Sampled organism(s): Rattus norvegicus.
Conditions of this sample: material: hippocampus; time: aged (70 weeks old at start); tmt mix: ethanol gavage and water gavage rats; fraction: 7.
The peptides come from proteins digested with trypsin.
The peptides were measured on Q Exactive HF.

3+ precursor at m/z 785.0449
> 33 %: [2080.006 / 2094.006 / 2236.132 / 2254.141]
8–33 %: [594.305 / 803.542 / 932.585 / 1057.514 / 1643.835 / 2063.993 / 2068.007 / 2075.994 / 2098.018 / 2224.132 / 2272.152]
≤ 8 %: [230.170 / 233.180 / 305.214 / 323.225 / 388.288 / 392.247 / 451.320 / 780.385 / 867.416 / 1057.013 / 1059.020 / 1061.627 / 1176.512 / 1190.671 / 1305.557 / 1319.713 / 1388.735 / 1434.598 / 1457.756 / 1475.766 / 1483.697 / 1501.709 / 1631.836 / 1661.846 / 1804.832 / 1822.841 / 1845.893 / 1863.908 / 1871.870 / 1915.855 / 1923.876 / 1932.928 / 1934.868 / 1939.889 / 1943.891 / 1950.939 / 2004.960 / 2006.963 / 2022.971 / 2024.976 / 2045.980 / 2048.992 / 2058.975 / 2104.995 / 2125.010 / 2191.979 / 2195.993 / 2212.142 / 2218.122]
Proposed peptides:
1) [TMTpro]-SSDWSS[Phospho]EEEEPVRK[TMTpro]	0.85
Formula: C85[13C]14H156N21[15N]4O38P
Precursor mass error: -0.1 ppm
Cleavages seen: 10 of 13
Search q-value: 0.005
Observed mass: 2352.113 Da
Annotation: intact tag = 305.214 | b1 = 392.247 | y1 = 451.320 | b3 = 594.305 | b4 = 780.385 | y4 = 803.542 | b5 = 867.416 | y5 = 932.585 | y6 = 1061.627 | y7 = 1190.671 | y8 = 1319.713 | y9-98 = 1388.735 | y10-98 = 1475.766 | y11-98 = 1661.846 | b13-98 = 1804.832 | y13-98 = 1863.908